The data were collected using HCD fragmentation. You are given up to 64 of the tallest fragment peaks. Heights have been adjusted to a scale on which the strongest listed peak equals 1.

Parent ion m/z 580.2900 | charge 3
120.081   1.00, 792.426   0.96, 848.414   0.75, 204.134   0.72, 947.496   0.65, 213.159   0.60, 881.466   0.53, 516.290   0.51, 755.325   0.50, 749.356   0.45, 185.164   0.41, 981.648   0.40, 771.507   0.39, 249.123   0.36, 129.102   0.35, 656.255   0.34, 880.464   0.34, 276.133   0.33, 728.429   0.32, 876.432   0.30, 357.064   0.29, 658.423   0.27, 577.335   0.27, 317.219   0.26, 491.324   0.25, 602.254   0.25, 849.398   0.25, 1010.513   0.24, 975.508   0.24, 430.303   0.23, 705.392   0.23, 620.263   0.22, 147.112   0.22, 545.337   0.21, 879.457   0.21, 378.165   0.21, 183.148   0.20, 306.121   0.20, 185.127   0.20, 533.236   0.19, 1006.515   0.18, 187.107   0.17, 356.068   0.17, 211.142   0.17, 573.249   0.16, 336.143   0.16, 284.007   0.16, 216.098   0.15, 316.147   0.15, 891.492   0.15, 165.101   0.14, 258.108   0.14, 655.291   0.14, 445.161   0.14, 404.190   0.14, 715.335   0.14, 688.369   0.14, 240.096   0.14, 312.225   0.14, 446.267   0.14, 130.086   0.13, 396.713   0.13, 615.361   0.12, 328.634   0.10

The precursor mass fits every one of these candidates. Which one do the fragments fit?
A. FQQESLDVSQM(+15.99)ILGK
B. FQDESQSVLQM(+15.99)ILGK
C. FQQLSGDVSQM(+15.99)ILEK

Candidate A. Matched b and y ion counts: 14 for A, 7 for B and 3 for C.

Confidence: 90%
Marked peaks:
120.081 immonium F
129.102 y1-H2O+
130.086 y1-NH3+
147.112 y1+
187.107 y2-NH3+
204.134 y2+
276.133 b2+
316.147 internal-SLD
317.219 y3+
396.713 y7++
404.190 b3+
430.303 y4+
533.236 b4+
577.335 y5+
602.254 b5-H2O+
620.263 b5+
688.369 y6-NH3+
705.392 y6+
715.335 b6-H2O+
728.429 y7-CH4SO+
792.426 y7+
891.492 y8+
1006.515 y9+